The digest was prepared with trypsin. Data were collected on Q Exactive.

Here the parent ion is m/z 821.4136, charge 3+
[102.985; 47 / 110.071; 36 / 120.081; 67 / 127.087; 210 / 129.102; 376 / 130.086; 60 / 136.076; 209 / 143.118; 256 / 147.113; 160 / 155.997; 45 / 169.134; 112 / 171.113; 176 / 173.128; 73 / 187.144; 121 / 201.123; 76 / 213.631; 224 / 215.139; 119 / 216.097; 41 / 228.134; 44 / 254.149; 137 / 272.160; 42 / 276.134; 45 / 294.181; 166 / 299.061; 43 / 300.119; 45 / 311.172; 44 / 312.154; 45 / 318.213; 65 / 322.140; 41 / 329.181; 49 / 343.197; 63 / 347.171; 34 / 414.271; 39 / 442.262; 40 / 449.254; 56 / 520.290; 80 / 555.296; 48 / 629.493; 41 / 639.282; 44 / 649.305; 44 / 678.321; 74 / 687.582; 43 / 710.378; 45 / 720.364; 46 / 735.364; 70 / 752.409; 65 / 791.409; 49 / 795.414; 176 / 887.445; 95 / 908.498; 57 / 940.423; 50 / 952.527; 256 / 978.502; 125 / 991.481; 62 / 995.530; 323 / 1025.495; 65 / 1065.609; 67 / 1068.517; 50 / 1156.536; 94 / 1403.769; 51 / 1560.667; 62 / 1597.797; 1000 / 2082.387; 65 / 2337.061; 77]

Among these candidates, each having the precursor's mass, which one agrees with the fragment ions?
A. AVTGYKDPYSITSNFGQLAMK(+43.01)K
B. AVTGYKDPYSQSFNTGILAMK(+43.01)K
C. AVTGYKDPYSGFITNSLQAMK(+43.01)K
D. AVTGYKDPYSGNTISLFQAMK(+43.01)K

D
The counts of b and y ions that match are 8 for A, 9 for B, 8 for C and 11 for D.

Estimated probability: 0.90
Annotated peaks:
147.11	y1 +K
318.21	y2 +K(+43.01)
449.25	y3 +M
520.29	y4 +A
795.41	y6 +FQ
908.50	y7 +L
995.53	y8 +S
171.11	b2 +AV
272.16	b3 +T
329.18	b4 +G
735.36	b7 +YKD
129.10	y1-H2O
130.09	y1-NH3
978.50	y8-NH3
254.15	b3-H2O
311.17	b4-H2O
143.12	a2
322.14	internal TGY
347.17	internal FQA
120.08	Imm-F
136.08	Imm-Y